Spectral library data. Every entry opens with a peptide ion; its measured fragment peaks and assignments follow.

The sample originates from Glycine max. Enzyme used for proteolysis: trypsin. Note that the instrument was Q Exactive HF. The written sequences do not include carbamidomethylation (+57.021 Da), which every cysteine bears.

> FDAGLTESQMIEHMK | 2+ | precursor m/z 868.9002
120.081 100 immonium F
129.102 12 y1-H2O
136.075 11
147.112 14 y1
157.097 7
185.091 8
197.129 7
215.101 9
216.097 8 SQ internal
217.097 7
226.154 9
235.108 34 a2
244.092 26 DAG internal
244.166 8
254.149 8
263.102 69 b2
268.129 9
269.107 23 HM internal
278.152 11 y2
297.156 33
334.140 10 b3
341.221 8
344.354 8
357.177 9 DAGL internal
363.165 7 a4
391.160 24 b4
415.213 60 y3
459.228 11
476.252 13
544.258 33 y4
657.340 10 y5
788.378 11 y6
852.442 11
1003.474 36 y8
1043.531 47
1132.508 28 y9
1133.528 11
1233.572 51 y10
1403.666 11 y12
1452.757 25
Probability correct: 99%

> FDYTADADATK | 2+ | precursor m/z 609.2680
84.081 10 immonium K-NH3
86.097 20
87.056 4
88.040 4 immonium D
104.053 11
110.072 6
120.081 64 immonium F
129.102 13 y1-H2O
130.086 6 y1-NH3
136.075 48 immonium Y
147.113 11 y1
153.066 5
155.081 4
170.092 17
175.118 14
186.087 6
201.123 13
204.134 5
210.025 12
217.097 10
217.137 6
218.096 16
225.042 6
235.107 17 a2
239.094 8
246.090 7
248.160 11 y2
255.144 5
263.102 18 b2
272.171 100
319.195 6 y3
434.223 4 y4
505.259 7 y5
620.285 5 y6
670.303 8
691.322 14 y7
769.375 4
792.369 9 y8
955.418 6 y9
1070.455 4 y10
Probability correct: 99%

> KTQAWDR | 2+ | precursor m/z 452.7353
70.066 22
72.081 21
74.061 8 immonium T
84.045 13 immonium Q-NH3
84.081 100 immonium K-NH3
86.097 36
87.056 9
88.040 6 immonium D
101.071 7 immonium Q
101.108 6 a1
102.055 9
110.072 9
115.087 6
120.081 7
129.066 12
129.102 60
130.086 12
136.075 19
143.081 4
145.097 4
147.076 5
147.112 22
155.082 4
175.119 30 y1
183.113 4
186.124 5
199.179 7
201.123 4
241.997 6
272.070 5
279.079 5
315.161 5
315.202 17
476.223 4 y3
503.285 4
547.265 10 y4
629.308 5
658.295 6 y5-NH3
675.320 12 y5
776.365 15 y6
Probability correct: 99%